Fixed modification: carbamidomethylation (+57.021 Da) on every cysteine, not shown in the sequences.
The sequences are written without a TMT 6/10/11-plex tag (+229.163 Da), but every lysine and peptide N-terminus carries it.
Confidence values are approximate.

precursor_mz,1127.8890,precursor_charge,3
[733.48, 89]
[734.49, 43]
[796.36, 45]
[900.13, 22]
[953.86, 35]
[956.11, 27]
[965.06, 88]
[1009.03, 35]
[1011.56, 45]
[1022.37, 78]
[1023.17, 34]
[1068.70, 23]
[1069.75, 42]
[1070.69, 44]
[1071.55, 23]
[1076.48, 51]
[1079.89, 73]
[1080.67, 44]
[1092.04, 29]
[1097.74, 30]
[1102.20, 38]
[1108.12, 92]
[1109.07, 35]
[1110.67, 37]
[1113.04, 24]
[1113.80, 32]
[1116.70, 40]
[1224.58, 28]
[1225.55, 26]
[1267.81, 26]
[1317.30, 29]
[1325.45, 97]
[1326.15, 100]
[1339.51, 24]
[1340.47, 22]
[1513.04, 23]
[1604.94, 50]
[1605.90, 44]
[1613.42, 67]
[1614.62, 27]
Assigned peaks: 733.48 y6, 953.86 y14(2+), 1022.37 y15(2+), 1079.89 y16(2+), 1224.58 b8, 1339.51 b9, 1267.81 b17(2+), 1325.45 b18(2+), 734.49 y6 iso1, 1225.55 b8 iso1, 1340.47 b9 iso1
Peptide call: ETVYCLNDDDETEVLKEDIIQGFR and a sodium ion in place of a proton (+21.982 Da), position not fixed by the fragments
Match probability: 0.40
Next best: anything else 0.60
Observed mass: 3380.645 Da

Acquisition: Sample species: Homo sapiens. The digestion used trypsin. Fragmentation was carried out by CID, with Orbitrap Fusion Lumos as the instrument. Fragment m/z values are accurate only to about 0.5.